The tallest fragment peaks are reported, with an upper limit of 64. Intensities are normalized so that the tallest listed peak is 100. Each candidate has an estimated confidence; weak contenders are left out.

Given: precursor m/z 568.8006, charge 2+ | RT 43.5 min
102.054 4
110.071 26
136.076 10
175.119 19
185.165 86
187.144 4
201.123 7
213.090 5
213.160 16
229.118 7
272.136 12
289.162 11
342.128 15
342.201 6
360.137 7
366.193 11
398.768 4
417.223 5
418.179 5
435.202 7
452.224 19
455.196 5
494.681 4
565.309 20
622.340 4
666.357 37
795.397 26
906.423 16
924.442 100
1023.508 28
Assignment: IVEETLYNR
Match confidence: 0.99
PTMs: none; Elemental formula: C50H81N13O17; Monoisotopic mass: 1135.5873 Da; Precursor mass error: -0.6 ppm; Intensity explained: 86%; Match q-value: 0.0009; Neutral mass: 1135.587 Da
Peak identities: 102.054 -> Imm-E | 136.076 -> Imm-Y | 175.119 -> y1 | 185.165 -> a2 | 201.123 -> int VE-CO | 213.160 -> b2 | 229.118 -> int VE | 272.136 -> y2-NH3 | 289.162 -> y2 | 342.128 -> int EET-H2O | 342.201 -> b3 | 360.137 -> int EET | 435.202 -> y3-NH3 | 452.224 -> y3 | 565.309 -> y4 | 666.357 -> y5 | 795.397 -> y6 | 906.423 -> y7-H2O | 924.442 -> y7 | 1023.508 -> y8

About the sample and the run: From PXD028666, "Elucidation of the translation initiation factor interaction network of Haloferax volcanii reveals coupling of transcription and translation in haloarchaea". Organism of origin: Haloferax volcanii. The study maps the protein-protein interaction network of archaeal translation initiation factors and RNA polymerase subunits in Haloferax volcanii. N-terminally His6-tagged baits were overproduced in deletion or wild-type strains, affinity isolated under high salt, and co-isolated proteins identified by LC-MS/MS, with DHFR-overproducing and empty-vector strains as negative controls, in three biological replicates. The sample: material: cytoplasmic extract, nickel affinity eluate; extract: His6-tag co-affinity isolation, tryptic digest. Peptides were generated by digestion with trypsin. Spectra were acquired by HCD fragmentation; the instrument was LTQ Orbitrap Velos.